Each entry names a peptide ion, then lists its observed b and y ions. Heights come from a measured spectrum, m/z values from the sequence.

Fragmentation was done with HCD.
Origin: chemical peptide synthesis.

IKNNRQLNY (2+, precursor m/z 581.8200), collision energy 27
[182.0812,600] [y1]
[242.1863,1700] [b2]
[296.1241,1700] [y2]
[356.2292,400] [b3]
[377.7196,300] [b6^2+]
[409.2082,300] [y3]
[434.2616,1200] [b7^2+]
[491.2831,5298] [b8^2+]
[525.2780,5498] [y8^2+]
[626.3733,500] [b5]
[693.3679,400] [y5]
[754.4318,800] [b6]
[807.4108,1200] [y6]
[867.5159,2300] [b7]
[921.4537,10000] [y7]
[981.5588,500] [b8]
[1049.5487,500] [y8]

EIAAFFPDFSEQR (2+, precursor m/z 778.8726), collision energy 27
[175.1190,400] [y1]
[243.1339,1200] [b2]
[303.1775,400] [y2]
[314.1711,1801] [b3]
[385.2082,1000] [b4]
[439.7038,500] [y7^2+]
[513.2380,500] [y8^2+]
[519.2521,400] [y4]
[532.2766,500] [b5]
[666.3206,1400] [y5]
[679.3450,700] [b6]
[781.3475,500] [y6]
[878.4003,10000] [y7]
[1025.4686,5000] [y8]
[1172.5371,3999] [y9]
[1243.5742,1801] [y10]
[1314.6113,1300] [y11]

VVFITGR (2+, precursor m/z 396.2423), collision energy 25
[199.1441,2300] [b2]
[232.1404,200] [y2]
[297.1739,400] [y5^2+]
[333.1881,1500] [y3]
[346.2125,300] [b3]
[446.2722,1500] [y4]
[593.3406,10000] [y5]
[692.4090,800] [y6]